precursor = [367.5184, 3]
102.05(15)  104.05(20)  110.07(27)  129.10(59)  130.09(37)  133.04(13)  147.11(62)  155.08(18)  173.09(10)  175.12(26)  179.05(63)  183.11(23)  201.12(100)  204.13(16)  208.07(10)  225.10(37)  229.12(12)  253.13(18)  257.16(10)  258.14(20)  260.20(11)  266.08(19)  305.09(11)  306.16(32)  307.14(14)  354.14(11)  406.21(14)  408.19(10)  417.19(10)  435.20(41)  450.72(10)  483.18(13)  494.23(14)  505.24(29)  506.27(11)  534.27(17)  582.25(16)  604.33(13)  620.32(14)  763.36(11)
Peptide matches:
1. LSHEEVMQK (99%)
Modifications: none | Chemical formula: C46H77N13O16S | Calculated monoisotopic mass: 1099.5332 Da | Mass error: +0.2 ppm | Bond coverage: 5 of 8 | Protein match: Required for meiotic nuclear division protein 1 homolog (RMND1, Q9NWS8) | Measured neutral mass: 1099.533 Da
Peak identities: 147.11 = y1, 406.21 = y3, 763.36 = y6, 450.72 = y7++, 494.23 = y8++, 201.12 = b2, 129.10 = y1-H2O, 130.09 = y1-NH3, 257.16 = y2-H2O, 258.14 = y2-NH3, 183.11 = b2-H2O, 354.14 = int. SHE, 483.18 = int. SHEE, 102.05 = Imm-E, 104.05 = Imm-M, 110.07 = Imm-H

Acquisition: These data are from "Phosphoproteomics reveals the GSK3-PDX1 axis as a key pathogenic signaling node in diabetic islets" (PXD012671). Species in the dataset: Homo sapiens and Mus musculus. Enzymatic digestion was performed using trypsin. Note that the data were acquired on Q Exactive with HCD fragmentation.